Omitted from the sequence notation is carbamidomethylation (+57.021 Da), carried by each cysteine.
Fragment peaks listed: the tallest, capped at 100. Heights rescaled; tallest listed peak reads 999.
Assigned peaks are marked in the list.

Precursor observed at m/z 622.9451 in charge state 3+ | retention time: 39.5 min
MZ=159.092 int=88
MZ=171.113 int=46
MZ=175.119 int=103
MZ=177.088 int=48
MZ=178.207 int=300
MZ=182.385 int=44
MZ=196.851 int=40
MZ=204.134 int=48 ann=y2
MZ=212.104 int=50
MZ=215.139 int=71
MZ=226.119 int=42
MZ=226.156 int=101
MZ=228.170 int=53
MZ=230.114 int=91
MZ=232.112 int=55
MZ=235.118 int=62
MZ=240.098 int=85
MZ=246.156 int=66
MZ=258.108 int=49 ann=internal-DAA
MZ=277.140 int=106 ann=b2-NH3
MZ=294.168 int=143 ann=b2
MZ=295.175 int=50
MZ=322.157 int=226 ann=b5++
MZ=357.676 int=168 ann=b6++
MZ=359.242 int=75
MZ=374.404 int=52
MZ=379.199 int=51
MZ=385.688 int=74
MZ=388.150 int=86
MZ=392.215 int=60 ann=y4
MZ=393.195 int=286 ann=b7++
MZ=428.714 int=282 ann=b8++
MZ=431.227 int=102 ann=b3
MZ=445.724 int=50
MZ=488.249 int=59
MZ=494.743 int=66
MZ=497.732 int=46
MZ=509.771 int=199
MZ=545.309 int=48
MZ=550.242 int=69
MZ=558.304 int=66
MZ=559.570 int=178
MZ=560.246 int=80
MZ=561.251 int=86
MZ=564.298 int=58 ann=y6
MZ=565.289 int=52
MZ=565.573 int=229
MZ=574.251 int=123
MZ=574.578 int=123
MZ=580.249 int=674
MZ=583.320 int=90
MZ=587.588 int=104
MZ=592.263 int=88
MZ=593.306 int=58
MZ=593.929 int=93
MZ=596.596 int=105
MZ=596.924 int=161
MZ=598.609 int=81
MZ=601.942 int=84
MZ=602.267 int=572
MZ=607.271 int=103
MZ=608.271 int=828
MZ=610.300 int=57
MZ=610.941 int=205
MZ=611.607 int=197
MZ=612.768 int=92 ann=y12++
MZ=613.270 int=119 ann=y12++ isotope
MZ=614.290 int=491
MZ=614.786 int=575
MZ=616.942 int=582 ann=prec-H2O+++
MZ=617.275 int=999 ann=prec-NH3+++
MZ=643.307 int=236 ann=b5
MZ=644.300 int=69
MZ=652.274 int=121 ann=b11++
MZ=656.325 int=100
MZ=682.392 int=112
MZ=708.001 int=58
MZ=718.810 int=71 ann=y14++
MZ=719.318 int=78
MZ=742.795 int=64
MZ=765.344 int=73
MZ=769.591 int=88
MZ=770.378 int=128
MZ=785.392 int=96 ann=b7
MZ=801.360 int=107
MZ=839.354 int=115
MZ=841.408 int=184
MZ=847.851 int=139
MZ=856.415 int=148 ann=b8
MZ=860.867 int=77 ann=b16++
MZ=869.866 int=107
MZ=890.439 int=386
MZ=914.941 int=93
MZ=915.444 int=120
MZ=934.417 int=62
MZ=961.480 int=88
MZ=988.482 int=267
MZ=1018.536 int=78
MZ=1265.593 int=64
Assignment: HRHPDAAAFFDTASTGK plus a calcium ion in place of two protons (+37.947 Da), site not determined
Confidence in the match: very likely, 90%
Measured neutral mass: 1865.813 Da

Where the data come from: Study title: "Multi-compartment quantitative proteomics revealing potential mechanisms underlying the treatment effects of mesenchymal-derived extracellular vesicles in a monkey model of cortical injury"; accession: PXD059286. Taxon: Macaca mulatta. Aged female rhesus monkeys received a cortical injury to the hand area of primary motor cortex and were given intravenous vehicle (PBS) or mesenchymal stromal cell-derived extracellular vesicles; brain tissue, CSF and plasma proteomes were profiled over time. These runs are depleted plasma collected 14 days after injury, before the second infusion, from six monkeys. The sample: material: depleted plasma; health: cortical injury of primary motor cortex; time: 14 days after injury (before second infusion). The proteins underwent trypsin digestion. The mass spectrometer used was Orbitrap Fusion Lumos, with HCD as the fragmentation method.